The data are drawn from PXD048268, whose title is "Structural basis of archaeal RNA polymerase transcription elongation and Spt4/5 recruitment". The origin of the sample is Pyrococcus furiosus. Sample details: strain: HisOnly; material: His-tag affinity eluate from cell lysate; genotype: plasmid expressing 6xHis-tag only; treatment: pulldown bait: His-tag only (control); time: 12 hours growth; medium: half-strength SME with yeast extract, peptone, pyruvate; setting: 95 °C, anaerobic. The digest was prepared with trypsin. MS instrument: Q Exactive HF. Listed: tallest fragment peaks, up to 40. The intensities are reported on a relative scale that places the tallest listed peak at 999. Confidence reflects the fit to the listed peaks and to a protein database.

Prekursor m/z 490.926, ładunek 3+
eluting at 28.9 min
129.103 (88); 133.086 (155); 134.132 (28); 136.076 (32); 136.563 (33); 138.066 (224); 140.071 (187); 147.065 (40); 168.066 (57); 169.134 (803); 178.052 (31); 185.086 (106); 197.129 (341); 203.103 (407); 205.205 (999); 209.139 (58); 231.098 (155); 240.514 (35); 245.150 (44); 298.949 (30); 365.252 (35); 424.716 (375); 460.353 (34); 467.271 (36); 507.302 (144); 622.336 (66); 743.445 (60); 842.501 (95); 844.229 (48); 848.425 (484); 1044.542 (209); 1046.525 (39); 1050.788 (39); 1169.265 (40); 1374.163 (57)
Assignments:
  129.103 y1-H2O
  203.103 a2
  231.098 b2
  424.716 y7++
  507.302 y4
  622.336 y5
  848.425 y7
  1044.542 y9
Plausible peptides:
  TEPVPVPEDFRGK (confidence 90%)
Molecular formula: C66H103N17O21; Monoisotopic mass: 1469.7514 Da; Share of listed intensity explained: 34%; Bond coverage: 5 of 12; Protein's organism: Pyrococcus furiosus